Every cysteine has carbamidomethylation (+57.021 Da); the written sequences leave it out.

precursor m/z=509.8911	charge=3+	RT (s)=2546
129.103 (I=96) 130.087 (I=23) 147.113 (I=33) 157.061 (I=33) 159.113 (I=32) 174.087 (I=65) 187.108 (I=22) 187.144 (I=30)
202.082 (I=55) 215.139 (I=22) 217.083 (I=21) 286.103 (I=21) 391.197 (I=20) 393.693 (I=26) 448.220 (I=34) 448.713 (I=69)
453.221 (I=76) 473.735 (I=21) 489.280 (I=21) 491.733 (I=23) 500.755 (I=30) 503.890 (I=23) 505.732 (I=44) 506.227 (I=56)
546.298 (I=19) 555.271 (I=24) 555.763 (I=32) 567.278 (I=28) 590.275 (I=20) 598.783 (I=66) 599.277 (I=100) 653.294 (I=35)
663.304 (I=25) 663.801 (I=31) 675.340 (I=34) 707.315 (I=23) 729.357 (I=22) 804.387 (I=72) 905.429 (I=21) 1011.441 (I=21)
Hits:
- NSESVDN[Deamidated]KSM[Oxidation]GSQK - 95%
Elemental formula: C58H98N18O28S; Calculated monoisotopic mass: 1526.6519 Da; Precursor error: -0.3 ppm; Matched intensity: 55%; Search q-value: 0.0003; Protein: 5'-3' exoribonuclease 1 (XRN1, P22147); Residues whose order the peaks leave open: S9-Q13
Fragment assignments:
y11++ 599.28
y1-H2O 129.10
y8++ 448.71
a2 174.09
y9++ 506.23
b2 202.08
y6 653.29
y1 147.11
y10++ 555.76
internal SV-CO 159.11
y12++ 663.80
y11-CH4SO++ 567.28
y13++ 707.32
y1-NH3 130.09
precursor-H2O+++ 503.89
internal SV 187.11
y9 1011.44
internal SE 217.08
y7++ 391.20
y11-H2O++ 590.28

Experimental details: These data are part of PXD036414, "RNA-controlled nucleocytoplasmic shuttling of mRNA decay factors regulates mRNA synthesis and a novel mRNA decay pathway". The analysed material came from Saccharomyces cerevisiae. Experimental condition: treatment: anti-FLAG pull-down (bait Xrn1-FLAG); extract: SDS-PAGE in-gel tryptic digest. Proteins were digested with trypsin. These are HCD spectra acquired on Q Exactive.